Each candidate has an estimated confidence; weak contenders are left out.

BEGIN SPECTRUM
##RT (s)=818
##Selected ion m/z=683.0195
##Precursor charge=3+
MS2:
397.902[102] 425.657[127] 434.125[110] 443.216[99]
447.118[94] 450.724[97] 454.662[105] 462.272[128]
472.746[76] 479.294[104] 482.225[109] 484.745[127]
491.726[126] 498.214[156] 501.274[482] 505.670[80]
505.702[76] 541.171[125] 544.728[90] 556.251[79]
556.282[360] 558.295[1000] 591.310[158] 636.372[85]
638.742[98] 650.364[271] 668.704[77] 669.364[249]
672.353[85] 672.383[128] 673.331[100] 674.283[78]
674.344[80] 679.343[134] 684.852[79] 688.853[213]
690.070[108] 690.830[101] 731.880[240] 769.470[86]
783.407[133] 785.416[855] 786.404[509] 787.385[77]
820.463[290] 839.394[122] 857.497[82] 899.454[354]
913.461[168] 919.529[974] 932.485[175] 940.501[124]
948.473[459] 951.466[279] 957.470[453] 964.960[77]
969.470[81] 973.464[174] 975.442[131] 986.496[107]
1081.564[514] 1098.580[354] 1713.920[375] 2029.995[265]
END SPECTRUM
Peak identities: 558.295 y6, 785.416 y8, 1081.564 b10-18, 501.274 y5, 948.473 y9, 899.454 b8, 688.853 b12^2, 484.745 b9-18^2, 986.496 b9, 969.470 b9-17
Possible identities:
1) ANM(+15.99)PDKIISLYNIGPAASR (30%)
2) ANMP(+15.99)DKIISLYNIGPAASR (10%)
The peaks do not settle the modification site.
Precursor neutral mass: 2046.037 Da

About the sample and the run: Proteins were cut into peptides with trypsin. Instrument used: timsTOF Pro. Fragmentation used: CID.